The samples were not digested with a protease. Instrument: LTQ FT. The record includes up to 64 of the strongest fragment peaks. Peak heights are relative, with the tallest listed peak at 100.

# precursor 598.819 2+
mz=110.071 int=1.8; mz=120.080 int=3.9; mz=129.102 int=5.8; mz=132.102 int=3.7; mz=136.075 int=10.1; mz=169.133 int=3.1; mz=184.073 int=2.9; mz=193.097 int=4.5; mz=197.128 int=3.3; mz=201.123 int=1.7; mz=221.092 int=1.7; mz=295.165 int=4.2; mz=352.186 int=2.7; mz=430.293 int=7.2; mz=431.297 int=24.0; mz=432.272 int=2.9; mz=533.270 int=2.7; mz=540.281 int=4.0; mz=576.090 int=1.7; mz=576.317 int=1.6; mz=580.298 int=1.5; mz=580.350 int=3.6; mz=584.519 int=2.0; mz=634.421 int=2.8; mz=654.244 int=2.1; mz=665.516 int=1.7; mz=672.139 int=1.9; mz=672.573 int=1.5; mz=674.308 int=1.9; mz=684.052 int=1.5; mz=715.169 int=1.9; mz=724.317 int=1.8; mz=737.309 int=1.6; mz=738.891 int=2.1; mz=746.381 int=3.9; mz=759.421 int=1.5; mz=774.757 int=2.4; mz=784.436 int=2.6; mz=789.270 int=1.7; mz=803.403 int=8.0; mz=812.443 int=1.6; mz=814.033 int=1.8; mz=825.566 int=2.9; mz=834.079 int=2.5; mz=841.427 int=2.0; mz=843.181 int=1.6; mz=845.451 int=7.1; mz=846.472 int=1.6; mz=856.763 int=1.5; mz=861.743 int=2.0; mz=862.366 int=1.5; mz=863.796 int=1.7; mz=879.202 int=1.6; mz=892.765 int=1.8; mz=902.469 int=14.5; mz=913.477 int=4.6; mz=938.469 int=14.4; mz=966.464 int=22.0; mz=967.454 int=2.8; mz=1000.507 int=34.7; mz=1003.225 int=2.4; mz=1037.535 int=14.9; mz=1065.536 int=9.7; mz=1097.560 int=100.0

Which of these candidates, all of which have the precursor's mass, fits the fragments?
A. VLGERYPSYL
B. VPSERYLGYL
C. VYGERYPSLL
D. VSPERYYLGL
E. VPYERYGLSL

B - VPSERYLGYL. The matched b and y ions number 6 for A, 12 for B, 4 for C, 6 for D and 6 for E.

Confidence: firm
Peaks accounted for:
132.102 → y1
136.075 → immonium Y
169.133 → a2
193.097 → GY-CO internal
197.128 → b2
221.092 → GY internal
295.165 → y2
352.186 → y3
533.270 → b9(2+)
540.281 → y9-H2O(2+)
746.381 → PSERYL internal
784.436 → y6
845.451 → b7
902.469 → b8
913.477 → y7
1000.507 → y8
1037.535 → a9
1065.536 → b9
1097.560 → y9